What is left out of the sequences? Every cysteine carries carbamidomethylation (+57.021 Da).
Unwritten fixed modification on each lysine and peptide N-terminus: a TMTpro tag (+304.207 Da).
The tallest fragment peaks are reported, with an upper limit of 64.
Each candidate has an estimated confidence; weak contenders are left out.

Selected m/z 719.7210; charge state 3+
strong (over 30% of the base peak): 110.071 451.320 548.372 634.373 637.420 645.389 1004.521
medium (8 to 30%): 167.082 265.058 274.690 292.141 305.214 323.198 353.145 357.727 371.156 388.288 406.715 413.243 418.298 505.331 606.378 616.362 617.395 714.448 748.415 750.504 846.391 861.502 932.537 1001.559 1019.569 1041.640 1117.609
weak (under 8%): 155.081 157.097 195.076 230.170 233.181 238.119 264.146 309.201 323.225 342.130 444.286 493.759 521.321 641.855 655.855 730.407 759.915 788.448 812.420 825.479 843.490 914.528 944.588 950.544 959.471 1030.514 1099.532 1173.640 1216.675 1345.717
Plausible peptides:
1. LSEPGTDLVEPS[+79.9663]PK - good, 90%
Molecular formula: C80[13C]14H156N17[15N]4O33P
Error: +6.9 ppm
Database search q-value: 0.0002
From protein: PDZ domain-containing protein 8 (PDZD8, Q8NEN9)
Residues: 956-969
Precursor neutral mass: 2156.141 Da
Order not shown by the fragments: P4-G5, T6-D7, P11-S12
Peak identities: 634.373 (b3), 548.372 (y2), 451.320 (y1), 1004.521 (b7), 371.156 (SEPG internal), 714.448 (y4-H3PO4), 265.058 (PS[+79.9663] internal), 418.298 (b1), 406.715 (y4(2+)), 1117.609 (b8), 505.331 (b2), 305.214 (tag ion), 606.378 (a3), 617.395 (y3-H3PO4), 274.690 (y2(2+)), 357.727 (y4-H3PO4(2+)), 616.362 (b3-H2O), 1216.675 (b9), 309.201 (y3-H3PO4(2+)), 843.490 (y5-H3PO4), 1345.717 (b10), 155.081 (PG internal), 788.448 (b5), 812.420 (y4)

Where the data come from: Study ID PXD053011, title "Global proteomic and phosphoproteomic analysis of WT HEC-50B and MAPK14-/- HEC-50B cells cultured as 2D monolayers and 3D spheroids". Taxonomy: Homo sapiens. Sample details: strain: HEC-50B; material: cells; time: 12 days culture; extract: phosphopeptides (Fe-NTA enrichment); mixed conditions: wild type and MAPK14 knockout, 2D monolayer and 3D spheroid; fraction: 1. Protease for the digest: trypsin. The peptide ions were fragmented by HCD; the mass spectrometer was Orbitrap Exploris 480.